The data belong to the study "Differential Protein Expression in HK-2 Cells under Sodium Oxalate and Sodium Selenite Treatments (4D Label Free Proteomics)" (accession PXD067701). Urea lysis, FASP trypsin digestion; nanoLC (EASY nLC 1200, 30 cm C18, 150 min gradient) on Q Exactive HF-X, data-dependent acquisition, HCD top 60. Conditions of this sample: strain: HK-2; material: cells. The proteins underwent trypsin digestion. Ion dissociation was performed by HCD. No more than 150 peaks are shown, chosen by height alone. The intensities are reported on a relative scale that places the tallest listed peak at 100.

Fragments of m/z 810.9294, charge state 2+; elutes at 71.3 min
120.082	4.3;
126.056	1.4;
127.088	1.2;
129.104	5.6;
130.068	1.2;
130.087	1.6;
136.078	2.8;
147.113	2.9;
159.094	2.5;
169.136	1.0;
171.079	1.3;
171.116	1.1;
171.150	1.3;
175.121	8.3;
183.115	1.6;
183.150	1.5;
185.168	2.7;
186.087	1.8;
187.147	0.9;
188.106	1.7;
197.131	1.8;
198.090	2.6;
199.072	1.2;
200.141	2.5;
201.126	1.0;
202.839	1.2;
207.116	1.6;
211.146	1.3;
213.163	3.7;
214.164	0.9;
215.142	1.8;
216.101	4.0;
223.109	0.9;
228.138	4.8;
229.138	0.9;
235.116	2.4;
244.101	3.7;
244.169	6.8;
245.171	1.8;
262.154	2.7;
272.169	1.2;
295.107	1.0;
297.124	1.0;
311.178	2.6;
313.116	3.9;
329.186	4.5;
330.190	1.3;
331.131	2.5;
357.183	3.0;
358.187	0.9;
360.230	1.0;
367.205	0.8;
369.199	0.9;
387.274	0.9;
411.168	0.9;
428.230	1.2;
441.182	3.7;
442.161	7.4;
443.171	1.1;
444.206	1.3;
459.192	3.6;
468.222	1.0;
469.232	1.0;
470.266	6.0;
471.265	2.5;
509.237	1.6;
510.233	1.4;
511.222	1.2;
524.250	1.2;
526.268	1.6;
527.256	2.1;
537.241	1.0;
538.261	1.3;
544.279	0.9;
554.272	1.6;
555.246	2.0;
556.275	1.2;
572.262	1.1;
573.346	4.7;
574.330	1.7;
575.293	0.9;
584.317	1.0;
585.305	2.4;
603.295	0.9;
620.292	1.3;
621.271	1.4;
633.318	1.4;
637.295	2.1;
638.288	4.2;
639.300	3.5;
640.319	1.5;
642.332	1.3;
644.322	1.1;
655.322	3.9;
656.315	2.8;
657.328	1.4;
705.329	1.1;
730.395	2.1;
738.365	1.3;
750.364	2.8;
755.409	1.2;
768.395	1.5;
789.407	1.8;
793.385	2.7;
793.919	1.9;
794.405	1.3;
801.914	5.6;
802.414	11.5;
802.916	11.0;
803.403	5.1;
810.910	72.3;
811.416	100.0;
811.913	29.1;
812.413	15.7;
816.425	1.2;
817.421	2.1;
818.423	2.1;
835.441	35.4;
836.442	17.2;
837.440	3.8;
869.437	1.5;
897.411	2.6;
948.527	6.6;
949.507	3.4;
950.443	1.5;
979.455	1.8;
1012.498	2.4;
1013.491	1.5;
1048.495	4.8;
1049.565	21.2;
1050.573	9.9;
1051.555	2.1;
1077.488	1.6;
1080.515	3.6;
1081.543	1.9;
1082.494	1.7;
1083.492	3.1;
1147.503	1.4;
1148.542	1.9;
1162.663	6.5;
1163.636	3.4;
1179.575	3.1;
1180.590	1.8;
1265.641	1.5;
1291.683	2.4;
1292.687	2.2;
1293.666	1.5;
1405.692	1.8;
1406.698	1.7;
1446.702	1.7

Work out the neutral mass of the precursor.
Result 1619.844 Da; calc: (m/z − 1.00728) × 2.

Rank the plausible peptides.
* QSNEITIPVTFESR [high]

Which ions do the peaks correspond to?
y7: 835.441
y9: 1049.565
y7 M+1: 836.442
precursor-17(2+): 802.414
precursor-17(2+) M+1: 802.916
y9 M+1: 1050.573
y1: 175.121
b4-17: 442.161
y8: 948.527
y10: 1162.663
precursor-18(2+): 801.914
imm(F): 120.082
b2: 216.101
b3-17: 313.116
b6-18: 655.322
y7 M+2: 837.440
b4-18: 441.182
b4: 459.192
y5: 639.300
NEI internal: 357.183
y2: 262.154
b2-18: 198.090
SNE internal: 331.131
y11: 1291.683
y11 M+1: 1292.687
y7-18: 817.421
y7-18 M+1: 818.423
b5-17: 555.246
PV internal: 197.131
IT internal: 215.142
b13: 1446.702
a2: 188.106
b5-18: 554.272
VT-18 internal: 183.115
b7-18: 768.395
IP-28 internal: 183.150
y4: 538.261
IP internal: 211.146
y6: 738.365
b2-17: 199.072
PV-28 internal: 169.136
VT internal: 201.126
IT-28 internal: 187.147
NEI internal M+1: 358.187

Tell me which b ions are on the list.
b2, b4 and b13.

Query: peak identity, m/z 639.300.
It is y5 at m/z 639.300: the last 5 residues (TFESR), charge 1+.

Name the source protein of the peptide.
Heat shock protein beta-1 (HSPB1, P04792), residues 175 to 188.